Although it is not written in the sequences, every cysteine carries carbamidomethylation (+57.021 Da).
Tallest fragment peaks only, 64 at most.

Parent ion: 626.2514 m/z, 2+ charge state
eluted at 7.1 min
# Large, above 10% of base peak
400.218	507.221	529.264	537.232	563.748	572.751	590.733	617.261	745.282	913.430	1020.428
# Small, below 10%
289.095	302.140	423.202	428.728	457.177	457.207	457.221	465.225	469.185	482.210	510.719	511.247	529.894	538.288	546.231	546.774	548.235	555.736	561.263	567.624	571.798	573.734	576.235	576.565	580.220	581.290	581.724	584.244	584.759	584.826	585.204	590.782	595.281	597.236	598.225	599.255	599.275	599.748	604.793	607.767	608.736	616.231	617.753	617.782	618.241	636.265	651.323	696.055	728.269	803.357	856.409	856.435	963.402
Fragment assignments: 507.221 [y4], 636.265 [y5 +E], 963.402 [y8 +PTE], 482.210 [y8^2+], 1020.428 [y9 +G], 510.719 [y9^2+], 590.733 [y10^2+ +C], 289.095 [b3 +ACG], 616.231 [b6 +PTE], 745.282 [b7 +E], 581.724 [y10-18^2+], 469.185 [b5-18], 598.225 [b6-18]
Proposed peptides:
- ACGPTEEP(ox)SCK | low, 50%
Precursor neutral mass: 1250.488 Da

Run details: The sample was sourced from Bos taurus. Sample conditions: material: feces; setting: rewilded free-ranging herd, forest and coastal foraging; extract: microbial cell protein, in-gel tryptic digest. Protease for the digest: trypsin. Acquisition was done on timsTOF Pro.